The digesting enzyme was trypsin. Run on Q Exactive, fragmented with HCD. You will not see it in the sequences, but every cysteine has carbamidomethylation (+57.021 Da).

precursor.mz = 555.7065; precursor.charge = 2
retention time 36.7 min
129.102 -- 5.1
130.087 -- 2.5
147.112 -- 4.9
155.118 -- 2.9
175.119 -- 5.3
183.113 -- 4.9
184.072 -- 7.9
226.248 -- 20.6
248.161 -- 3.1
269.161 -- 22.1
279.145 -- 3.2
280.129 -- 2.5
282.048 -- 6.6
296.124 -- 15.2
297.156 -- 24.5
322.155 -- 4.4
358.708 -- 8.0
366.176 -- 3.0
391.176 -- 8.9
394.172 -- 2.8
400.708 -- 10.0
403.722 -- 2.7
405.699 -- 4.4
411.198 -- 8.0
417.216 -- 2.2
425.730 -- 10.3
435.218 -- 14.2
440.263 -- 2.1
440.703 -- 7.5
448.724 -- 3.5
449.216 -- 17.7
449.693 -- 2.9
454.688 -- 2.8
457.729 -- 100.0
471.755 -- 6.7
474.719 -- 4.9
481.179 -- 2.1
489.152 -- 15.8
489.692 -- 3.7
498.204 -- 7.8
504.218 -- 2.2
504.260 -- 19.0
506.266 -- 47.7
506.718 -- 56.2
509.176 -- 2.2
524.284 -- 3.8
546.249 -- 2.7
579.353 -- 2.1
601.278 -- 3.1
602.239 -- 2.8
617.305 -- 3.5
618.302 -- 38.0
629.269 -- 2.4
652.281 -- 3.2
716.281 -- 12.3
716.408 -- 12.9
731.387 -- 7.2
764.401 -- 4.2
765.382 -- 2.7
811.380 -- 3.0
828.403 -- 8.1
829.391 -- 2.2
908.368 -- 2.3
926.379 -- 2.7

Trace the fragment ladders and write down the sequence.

With m/z 555.7065 and charge 2+, the precursor has a neutral mass of 1109.398 Da.

y fragments, read from the C-terminus, starting with one water and one proton (19.018):
y1 175.119: +156.101 = R
y2 322.155: +147.036 = M(+15.99)
y3 489.152: +166.997 = S(+79.97)
y4 602.239: +113.087 = L/I
y5 716.281: +114.042 = N
Remaining mass between the last y ion and MH+: 394.12 = an unresolved gap

b series, read from the N-terminus, starting from a proton (1.007):
b? 282.048: +281.041 = an unresolved gap
b? 509.176: +227.128 = possibly A + R, or L/I + N, or Q + V (order not shown)

Between the cleavages of b 282.048 and y 716.281, by the precursor mass: 113.08 = L/I

These steps get as far as <281.041>LNLS[Phospho]M[Oxidation]R, leaving the gaps open. L = Leu or Ile.

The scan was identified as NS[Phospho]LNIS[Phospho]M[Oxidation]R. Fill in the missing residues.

281.041: NS[Phospho], 281.041 by calculation
Calculated mass 1109.398 Da; observed 1109.398 Da.

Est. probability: 99%
Fragment ions: 175.119 [y1], 322.155 [y2], 489.152 [y3], 602.239 [y4], 716.281 [y5], 282.048 [b2], 509.176 [b4], 391.176 [y3-98], 504.260 [y4-98], 618.302 [y5-98], 652.281 [y5-64], 731.387 [y6-98], 449.693 [y7-98^2+], 184.072 [b2-98], 297.156 [b3-98], 411.198 [b4-98], 524.284 [b5-98], 481.179 [a4], 506.718 [prec-98^2+]